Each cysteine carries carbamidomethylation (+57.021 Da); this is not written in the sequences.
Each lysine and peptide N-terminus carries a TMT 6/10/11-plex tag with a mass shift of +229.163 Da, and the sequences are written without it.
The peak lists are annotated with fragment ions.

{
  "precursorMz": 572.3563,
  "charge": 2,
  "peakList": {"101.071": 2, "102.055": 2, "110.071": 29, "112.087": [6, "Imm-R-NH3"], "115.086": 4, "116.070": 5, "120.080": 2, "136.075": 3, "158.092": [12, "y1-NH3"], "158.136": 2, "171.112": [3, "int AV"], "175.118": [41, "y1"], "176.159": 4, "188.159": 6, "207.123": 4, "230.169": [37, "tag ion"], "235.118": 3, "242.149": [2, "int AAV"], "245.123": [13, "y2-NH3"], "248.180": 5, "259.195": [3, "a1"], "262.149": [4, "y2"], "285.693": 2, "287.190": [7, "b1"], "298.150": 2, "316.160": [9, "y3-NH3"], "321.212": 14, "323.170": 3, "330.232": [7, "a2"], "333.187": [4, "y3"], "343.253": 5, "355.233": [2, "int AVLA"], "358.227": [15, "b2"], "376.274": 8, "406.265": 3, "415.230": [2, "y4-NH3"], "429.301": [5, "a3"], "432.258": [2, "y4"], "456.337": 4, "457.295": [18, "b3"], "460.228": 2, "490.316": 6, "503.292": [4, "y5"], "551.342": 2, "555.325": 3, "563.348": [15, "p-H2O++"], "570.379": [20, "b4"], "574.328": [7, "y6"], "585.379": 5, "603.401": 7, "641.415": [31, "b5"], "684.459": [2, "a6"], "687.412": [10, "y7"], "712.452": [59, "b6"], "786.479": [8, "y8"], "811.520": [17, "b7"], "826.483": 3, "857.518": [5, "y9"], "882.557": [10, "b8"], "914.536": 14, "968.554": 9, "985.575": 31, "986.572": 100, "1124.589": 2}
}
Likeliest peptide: GAVLAAVASR
Match confidence: 99%
PTMs: only the fixed ones
Elemental formula: C47[13C]4H91N14[15N]O14
Calculated mass: 1142.6974 Da
Mass error: +0.5 ppm
Precursor neutral mass: 1142.698 Da

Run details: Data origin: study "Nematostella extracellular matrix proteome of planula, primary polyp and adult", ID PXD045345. Source organism: Nematostella vectensis. Sample conditions: material: decellularized mesoglea (extracellular matrix). Protease: trypsin. Measurements were performed with Q Exactive as the instrument.